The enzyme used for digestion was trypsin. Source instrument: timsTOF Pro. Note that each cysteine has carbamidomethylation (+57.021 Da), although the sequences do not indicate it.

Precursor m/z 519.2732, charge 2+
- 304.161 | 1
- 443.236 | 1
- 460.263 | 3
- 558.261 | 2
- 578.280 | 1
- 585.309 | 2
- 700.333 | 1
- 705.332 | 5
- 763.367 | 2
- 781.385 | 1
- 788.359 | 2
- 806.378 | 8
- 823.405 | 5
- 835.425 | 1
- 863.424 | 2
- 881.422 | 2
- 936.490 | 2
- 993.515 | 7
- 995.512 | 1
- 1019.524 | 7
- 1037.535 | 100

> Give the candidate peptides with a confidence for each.
1. TLTFDRER (0.99)

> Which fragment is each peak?
304.161 [y2], 460.263 [y3], 823.405 [y6], 936.490 [y7], 578.280 [b5], 863.424 [b7], 443.236 [y3-NH3], 558.261 [y4-NH3], 705.332 [y5-NH3], 806.378 [y6-NH3], 835.425 [a7], 1037.535 [prec]

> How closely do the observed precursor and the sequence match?
Referenced to the computed m/z of 519.2724, the error is +1.6 ppm.

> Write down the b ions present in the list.
b5 and b7.

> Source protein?
OmpH-like outer membrane protein (CCNA_01991, A0A0H3C992), residues 189 to 196.

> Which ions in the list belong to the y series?
y2, y3, y6 and y7.